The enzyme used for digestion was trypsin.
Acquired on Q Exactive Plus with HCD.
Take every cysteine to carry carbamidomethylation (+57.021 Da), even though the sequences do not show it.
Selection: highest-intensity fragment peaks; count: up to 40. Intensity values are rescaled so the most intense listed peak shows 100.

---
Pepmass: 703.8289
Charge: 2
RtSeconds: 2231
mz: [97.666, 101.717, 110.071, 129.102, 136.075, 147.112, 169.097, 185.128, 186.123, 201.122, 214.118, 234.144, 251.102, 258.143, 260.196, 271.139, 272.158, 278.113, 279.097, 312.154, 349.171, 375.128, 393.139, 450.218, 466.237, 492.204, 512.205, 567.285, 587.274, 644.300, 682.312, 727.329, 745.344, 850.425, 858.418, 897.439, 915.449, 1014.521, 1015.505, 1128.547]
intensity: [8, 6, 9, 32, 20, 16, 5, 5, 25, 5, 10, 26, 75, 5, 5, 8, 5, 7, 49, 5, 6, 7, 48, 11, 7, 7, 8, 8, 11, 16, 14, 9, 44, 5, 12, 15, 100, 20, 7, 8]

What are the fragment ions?
147.112: y1+ +K, 234.144: y2+ +S, 349.171: y3+ +D, 450.218: y4+ +T, 587.274: y5+ +H, 644.300: y6+ +G, 745.344: y7+ +T, 915.449: y9+ +GI, 1014.521: y10+ +V, 279.097: b2+ +DY, 393.139: b3+ +N, 492.204: b4+ +V, 129.102: y1-H2O+, 727.329: y7-H2O+, 897.439: y9-H2O+, 375.128: b3-H2O+, 251.102: a2+, 186.123: int NV-CO, 214.118: int NV, 271.139: int NVG, 272.158: int GIT, 278.113: int YN, 110.071: Imm-H, 136.075: Imm-Y

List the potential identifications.
DYNVGITGHTDSK - 0.99